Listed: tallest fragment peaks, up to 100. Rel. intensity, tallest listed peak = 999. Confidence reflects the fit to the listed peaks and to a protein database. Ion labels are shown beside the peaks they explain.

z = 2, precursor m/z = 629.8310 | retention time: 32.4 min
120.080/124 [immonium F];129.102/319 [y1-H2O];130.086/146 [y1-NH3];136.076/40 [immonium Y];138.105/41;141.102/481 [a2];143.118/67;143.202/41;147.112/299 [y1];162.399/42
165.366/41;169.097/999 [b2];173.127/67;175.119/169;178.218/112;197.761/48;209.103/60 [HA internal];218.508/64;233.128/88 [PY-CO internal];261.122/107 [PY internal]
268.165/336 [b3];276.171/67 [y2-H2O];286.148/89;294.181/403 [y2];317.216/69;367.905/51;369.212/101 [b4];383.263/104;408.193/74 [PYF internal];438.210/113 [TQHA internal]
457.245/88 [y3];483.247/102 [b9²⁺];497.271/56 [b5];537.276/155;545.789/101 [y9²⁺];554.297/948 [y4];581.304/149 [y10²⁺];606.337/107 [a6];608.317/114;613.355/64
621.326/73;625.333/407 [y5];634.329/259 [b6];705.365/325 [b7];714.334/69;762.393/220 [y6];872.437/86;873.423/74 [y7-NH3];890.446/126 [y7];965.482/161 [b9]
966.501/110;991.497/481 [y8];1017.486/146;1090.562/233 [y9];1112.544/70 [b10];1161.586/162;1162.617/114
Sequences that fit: {"PAVTQHAPYFK": "high"}
Modifications: none | Mass error: -2.5 ppm | Matched intensity: 79% | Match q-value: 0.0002 | Protein: Thioredoxin-dependent peroxide reductase, mitochondrial (PRDX3, P30048) | Protein positions: 63-73 | Protein's organism: Homo sapiens | Measured neutral mass: 1257.647 Da | Peptide ends: one end was not made by the enzyme

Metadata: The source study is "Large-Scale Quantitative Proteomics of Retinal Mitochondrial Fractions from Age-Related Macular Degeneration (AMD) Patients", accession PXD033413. The analysed material came from Homo sapiens. The sample: material: retinal pigment epithelium, organelle-enriched fraction; clinical group: no AMD (Minnesota Grading System stage 1). The proteins were cleaved with trypsin. Instrument | Orbitrap Fusion Lumos.